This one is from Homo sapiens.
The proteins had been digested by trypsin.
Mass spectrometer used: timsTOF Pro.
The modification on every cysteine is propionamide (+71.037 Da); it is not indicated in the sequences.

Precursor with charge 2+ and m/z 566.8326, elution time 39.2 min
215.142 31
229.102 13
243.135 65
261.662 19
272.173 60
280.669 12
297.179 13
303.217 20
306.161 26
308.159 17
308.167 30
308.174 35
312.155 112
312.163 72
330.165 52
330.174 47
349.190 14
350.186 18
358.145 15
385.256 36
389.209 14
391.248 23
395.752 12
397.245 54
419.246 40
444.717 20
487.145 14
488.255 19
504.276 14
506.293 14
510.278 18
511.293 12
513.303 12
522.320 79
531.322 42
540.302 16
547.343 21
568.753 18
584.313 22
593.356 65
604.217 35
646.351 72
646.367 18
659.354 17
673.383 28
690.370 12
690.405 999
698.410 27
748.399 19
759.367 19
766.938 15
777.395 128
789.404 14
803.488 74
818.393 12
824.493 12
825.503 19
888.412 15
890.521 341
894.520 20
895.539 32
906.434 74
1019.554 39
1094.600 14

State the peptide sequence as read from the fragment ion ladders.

The precursor, m/z 566.8326 with charge state 2+, has neutral mass 1131.651 Da.

y ladder, starting at 19.018 for water plus a proton, read from the C-terminus:
y2 272.173: +253.155 = a mass that would fit P + R
y3 385.256: +113.083 = L/I
y4 522.320: +137.064 = H
y5 593.356: +71.036 = A
y6 690.405: +97.049 = P
y7 803.488: +113.083 = L/I
y8 890.521: +87.033 = S
y9 1019.554: +129.033 = E
From the final y ion to the whole peptide (MH+): 113.10 = L/I

Take a proton (1.007) as the start and read the b series from the N-terminus:
b2 243.135: +242.128 = a mass that would fit E + L/I, or K + N
b3 330.165: +87.030 = S
b5 540.302: +210.137 = a mass that would fit L/I + P
b7 748.399: +208.097 = a mass that would fit A + H
From the last b ion to the whole peptide (MH+, less water): 366.25 = an open gap

These steps get as far as LESLPAHL[253.155 Da], leaving the gaps open. I and L are not distinguished.

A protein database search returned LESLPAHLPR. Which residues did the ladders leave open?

253.155: PR, 253.154 by calculation
Calculated mass 1131.640 Da; observed 1131.651 Da.

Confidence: 99%
Matched peaks: a2 at 215.142 | b2 at 243.135 | y2 at 272.173 | y5 2+ at 297.179 | b3-H2O at 312.155 | b3 at 330.165 | y3 at 385.256 | y9 2+ at 510.278 | y4 at 522.320 | b5 at 540.302 | y5 at 593.356 | y6-NH3 at 673.383 | y6 at 690.405 | b7 at 748.399 | y7 at 803.488 | y8 at 890.521 | y9 at 1019.554